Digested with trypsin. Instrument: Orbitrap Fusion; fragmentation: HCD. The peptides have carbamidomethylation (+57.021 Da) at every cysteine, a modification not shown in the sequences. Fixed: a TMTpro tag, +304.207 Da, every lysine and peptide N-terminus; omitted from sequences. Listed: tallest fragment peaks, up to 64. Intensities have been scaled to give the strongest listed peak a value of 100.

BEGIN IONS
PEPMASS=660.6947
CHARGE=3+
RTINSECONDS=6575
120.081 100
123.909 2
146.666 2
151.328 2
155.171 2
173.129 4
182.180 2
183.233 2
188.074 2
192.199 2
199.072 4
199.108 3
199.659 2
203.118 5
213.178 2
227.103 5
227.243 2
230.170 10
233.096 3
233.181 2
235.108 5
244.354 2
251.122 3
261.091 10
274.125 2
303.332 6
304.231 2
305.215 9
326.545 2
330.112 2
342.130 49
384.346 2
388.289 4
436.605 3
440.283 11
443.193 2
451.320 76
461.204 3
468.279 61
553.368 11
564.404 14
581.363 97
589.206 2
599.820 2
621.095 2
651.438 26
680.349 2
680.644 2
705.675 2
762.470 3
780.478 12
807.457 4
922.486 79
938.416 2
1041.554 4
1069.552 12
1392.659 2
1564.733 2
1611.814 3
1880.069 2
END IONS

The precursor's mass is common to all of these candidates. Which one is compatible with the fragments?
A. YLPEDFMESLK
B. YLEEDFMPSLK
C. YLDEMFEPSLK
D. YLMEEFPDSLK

It's A: YLPEDFMESLK.

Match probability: 99%
Fragment assignments: 120.08: imm. F; 581.36: b2+; 922.49: b5+; 451.32: y1+; 468.28: b1+; 342.13: internal PED; 651.44: y3+; 564.40: y2+; 780.48: y4+; 1069.55: b6+; 440.28: a1+; 553.37: a2+; 261.09: internal ME; 305.22: tag ion; 227.10: internal PE; 807.46: b4+; 1041.55: y6-NH3+; 461.20: internal MESL; 762.47: y4-H2O+; 199.11: internal PE-CO; 233.10: internal ME-CO